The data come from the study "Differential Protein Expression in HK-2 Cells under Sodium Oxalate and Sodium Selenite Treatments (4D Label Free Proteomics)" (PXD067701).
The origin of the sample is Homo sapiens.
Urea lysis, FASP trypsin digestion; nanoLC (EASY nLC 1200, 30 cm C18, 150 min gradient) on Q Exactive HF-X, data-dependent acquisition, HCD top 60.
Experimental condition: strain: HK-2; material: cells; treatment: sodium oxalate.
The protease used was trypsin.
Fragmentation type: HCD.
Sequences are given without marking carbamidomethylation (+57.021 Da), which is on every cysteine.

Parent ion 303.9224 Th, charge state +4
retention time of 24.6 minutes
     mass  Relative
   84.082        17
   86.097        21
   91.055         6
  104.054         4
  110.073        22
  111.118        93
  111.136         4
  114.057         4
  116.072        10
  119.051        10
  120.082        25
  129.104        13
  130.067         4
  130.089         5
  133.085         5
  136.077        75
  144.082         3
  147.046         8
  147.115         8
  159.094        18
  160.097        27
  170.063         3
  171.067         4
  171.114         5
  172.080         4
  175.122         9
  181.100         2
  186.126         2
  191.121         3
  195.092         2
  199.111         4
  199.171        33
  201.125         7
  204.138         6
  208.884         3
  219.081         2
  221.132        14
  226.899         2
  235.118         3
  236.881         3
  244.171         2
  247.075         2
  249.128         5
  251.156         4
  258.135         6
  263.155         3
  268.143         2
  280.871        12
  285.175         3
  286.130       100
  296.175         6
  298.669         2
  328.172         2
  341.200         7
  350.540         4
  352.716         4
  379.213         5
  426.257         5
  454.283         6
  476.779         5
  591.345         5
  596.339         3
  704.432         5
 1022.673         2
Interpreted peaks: y1 at 147.115 | y2 at 204.138 | y3 at 341.200 | y4 at 454.283 | y5 at 591.345 | y5 2+ at 296.175 | y6 at 704.432 | y6 2+ at 352.716 | y7 2+ at 426.257 | y8 2+ at 476.779 | y9 3+ at 350.540 | y9 4+ at 263.155 | y1-H2O at 129.104 | y1-NH3 at 130.089 | y2-H2O at 186.126 | Imm-K-NH3 at 84.082 | Imm-L/I at 86.097 | Imm-H at 110.073 | Imm-F at 120.082 | Imm-Y at 136.077
Proposed peptide: YPTFLHLHGK 99%
PTMs: none
Explained intensity: 35%
Bonds covered: 9 of 9
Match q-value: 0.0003
Observed mass: 1211.660 Da
Cleavage: one end was not made by the enzyme